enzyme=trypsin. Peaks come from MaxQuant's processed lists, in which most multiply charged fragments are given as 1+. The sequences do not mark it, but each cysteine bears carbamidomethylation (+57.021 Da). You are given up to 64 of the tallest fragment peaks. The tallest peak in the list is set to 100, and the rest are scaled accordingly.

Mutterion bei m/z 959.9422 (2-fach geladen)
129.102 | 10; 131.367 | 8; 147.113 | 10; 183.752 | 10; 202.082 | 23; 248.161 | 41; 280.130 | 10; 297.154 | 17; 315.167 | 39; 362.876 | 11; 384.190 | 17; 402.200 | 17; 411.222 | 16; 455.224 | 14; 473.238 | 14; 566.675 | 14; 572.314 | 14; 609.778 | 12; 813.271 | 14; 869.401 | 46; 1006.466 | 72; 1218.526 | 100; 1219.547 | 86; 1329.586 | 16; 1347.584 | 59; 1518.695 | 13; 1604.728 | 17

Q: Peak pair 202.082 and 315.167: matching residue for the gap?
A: Spacing 113.085 -> leucine or isoleucine (L/I), residue mass 113.084.

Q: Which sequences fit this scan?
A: NSLSAVEPDHGQASDYTK, probability 0.99

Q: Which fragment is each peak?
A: 129.102 = y1-H2O+; 147.113 = y1+; 202.082 = b2+; 248.161 = y2+; 297.154 = b3-H2O+; 315.167 = b3+; 384.190 = b4-H2O+; 402.200 = b4+; 411.222 = y3+; 455.224 = b5-H2O+; 473.238 = b5+; 572.314 = b6+; 609.778 = y11++; 869.401 = y8+; 1006.466 = y9+; 1218.526 = y11+; 1329.586 = y12-H2O+; 1347.584 = y12+; 1604.728 = y15+

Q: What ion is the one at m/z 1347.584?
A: m/z 1347.584 is due to y12+, that is, the last 12 residues (EPDHGQASDYTK), charge 1+.

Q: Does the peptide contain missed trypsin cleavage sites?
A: No.